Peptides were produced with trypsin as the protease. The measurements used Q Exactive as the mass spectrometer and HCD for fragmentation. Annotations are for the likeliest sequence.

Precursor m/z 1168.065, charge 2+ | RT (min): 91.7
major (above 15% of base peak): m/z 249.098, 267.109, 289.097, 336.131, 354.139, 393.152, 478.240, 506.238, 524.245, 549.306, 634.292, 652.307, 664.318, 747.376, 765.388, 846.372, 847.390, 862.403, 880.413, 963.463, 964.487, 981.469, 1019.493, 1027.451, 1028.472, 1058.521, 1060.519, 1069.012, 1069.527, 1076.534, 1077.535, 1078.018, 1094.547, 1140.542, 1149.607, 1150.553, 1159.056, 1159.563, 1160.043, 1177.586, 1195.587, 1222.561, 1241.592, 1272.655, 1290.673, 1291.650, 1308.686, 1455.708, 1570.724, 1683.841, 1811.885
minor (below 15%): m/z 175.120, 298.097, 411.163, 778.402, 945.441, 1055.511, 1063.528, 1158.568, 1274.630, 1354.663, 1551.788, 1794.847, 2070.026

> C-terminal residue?
The residue is tyrosine (Y).

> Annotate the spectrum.
- 1027.451: y8
- 1140.542: y9 +L
- 1241.592: y10 +T
- 1354.663: y11 +L
- 1455.708: y12 +T
- 1570.724: y13 +D
- 1683.841: y14 +L
- 1811.885: y15 +Q
- 267.109: b2 +EH
- 354.139: b3 +S
- 411.163: b4 +G
- 524.245: b5 +L
- 652.307: b6 +Q
- 765.388: b7 +L
- 880.413: b8 +D
- 981.469: b9 +T
- 1094.547: b10 +L
- 1195.587: b11 +T
- 1308.686: b12 +L
- 1551.788: b14 +KD
- 1077.535: b19++
- 1794.847: y15-NH3
- 249.098: b2-H2O
- 336.131: b3-H2O
- 393.152: b4-H2O
- 506.238: b5-H2O
- 634.292: b6-H2O
- 747.376: b7-H2O
- 862.403: b8-H2O
- 963.463: b9-H2O
- 1076.534: b10-H2O
- 1177.586: b11-H2O
- 1290.673: b12-H2O
- 1291.650: b12-NH3
- 1019.493: b18-NH3++
- 1069.012: b19-NH3++
- 1159.056: parent-H2O++
- 1159.563: parent-NH3++
- 289.097: int(C[Carbamidomethyl]Q)

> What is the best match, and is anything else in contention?
EHSGLQLDTLTLKDTNC[Carbamidomethyl]QVY - 99%